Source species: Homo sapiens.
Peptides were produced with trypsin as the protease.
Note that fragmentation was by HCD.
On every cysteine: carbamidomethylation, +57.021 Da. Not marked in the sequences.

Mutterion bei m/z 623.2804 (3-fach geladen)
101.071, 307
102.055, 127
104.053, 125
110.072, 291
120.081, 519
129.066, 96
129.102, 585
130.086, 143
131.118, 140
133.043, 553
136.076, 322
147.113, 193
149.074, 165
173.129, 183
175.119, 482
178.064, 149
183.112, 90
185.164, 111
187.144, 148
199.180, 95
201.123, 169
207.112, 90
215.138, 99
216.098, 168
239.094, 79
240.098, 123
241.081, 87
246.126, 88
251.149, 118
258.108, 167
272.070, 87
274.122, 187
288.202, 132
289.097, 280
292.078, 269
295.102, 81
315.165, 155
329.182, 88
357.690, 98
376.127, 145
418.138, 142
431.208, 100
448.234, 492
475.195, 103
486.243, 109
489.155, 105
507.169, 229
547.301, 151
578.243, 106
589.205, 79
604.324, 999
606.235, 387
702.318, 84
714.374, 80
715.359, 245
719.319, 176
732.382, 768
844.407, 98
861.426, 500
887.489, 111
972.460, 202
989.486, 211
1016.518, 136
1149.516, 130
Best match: MCSQVLCQEQGVCIR [99%]
Chemical formula: C73H126N24O25S4
Share of listed intensity explained: 64%
Backbone bonds with an ion: 12 of 14
Protein's organism: Homo sapiens
Observed mass: 1866.819 Da
Fragment matches: imm. Q 101.071, imm. E 102.055, imm. M 104.053, imm. C(cam) 133.043, y1 175.119, SQ internal 216.098, QE-H2O internal 240.098, LC-CO internal 246.126, QE internal 258.108, LC internal 274.122, y2 288.202, CQ internal 289.097, b2 292.078, SQV internal 315.165, CSQ internal 376.127, CQE internal 418.138, y3 448.234, CSQV internal 475.195, y8-H2O++ 486.243, b4-H2O 489.155, b4 507.169, y4 547.301, a5 578.243, b5-NH3 589.205, y5 604.324, b5 606.235, y6-NH3 715.359, b6 719.319, y6 732.382, y7-NH3 844.407, y7 861.426, y8-NH3 972.460, y8 989.486, y9 1149.516